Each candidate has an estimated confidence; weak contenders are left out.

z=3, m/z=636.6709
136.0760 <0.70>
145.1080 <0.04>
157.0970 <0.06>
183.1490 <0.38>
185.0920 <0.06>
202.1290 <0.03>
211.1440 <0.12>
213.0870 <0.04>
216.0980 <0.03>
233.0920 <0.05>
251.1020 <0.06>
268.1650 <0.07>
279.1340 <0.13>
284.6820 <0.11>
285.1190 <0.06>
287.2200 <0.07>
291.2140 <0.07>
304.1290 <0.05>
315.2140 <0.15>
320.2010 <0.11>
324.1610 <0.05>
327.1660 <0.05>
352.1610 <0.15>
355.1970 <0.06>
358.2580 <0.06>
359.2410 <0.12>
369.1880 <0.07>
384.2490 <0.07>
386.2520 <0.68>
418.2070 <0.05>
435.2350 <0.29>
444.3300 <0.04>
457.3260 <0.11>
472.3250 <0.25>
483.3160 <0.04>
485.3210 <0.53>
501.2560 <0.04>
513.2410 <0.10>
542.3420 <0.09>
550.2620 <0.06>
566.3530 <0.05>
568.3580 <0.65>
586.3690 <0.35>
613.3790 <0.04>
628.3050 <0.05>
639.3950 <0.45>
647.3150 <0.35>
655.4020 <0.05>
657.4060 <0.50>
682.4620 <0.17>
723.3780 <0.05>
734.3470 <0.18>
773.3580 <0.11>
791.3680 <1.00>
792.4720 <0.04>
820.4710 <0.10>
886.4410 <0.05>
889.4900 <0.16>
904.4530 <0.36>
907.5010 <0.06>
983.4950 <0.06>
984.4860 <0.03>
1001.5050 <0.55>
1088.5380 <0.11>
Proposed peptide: [+144.1021]-GIAVTAYSPLGSPDRPY (firm)
Modified residues: an iTRAQ 4-plex tag on the N-terminus
Theoretical neutral mass: 1906.9911 Da
Mass error: -0.1 ppm
Matched intensity: 84%
Bond coverage: 15 of 16
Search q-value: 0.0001
Peptide ends: one end was not made by the enzyme
Fragment annotation: Y immonium 136.0760; whole tag 145.1080; int. SP-CO 157.0970; int. PL-CO 183.1490; int. SP 185.0920; b_1 202.1290; int. PL 211.1440; int. PD 213.0870; int. YS-H2O 233.0920; int. YS 251.1020; int. PLG 268.1650; y_2 279.1340; a_2 287.2200; b_2 315.2140; y_5²⁺ 324.1610; int. SPLG 355.1970; a_3 358.2580; int. PDR 369.1880; b_3 386.2520; y_3-NH3 418.2070; y_3 435.2350; a_4 457.3260; b_4 485.3210; y_9²⁺ 501.2560; y_4 550.2620; b_5-H2O 568.3580; b_5 586.3690; b_6-H2O 639.3950; y_5 647.3150; b_6 657.4060; y_6 734.3470; y_7-H2O 773.3580; y_7 791.3680; a_7 792.4720; b_7 820.4710; y_8-H2O 886.4410; b_8-H2O 889.4900; y_8 904.4530; b_8 907.5010; y_9-H2O 983.4950; y_9-NH3 984.4860; y_9 1001.5050; y_10 1088.5380

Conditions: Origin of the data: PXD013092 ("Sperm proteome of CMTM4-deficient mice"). The sample material stems from Mus musculus. Sample conditions: material: sperm; itraq mix: Cmtm4 knockout and wild type. Protein digestion was performed with trypsin. Analysis was carried out on Q Exactive.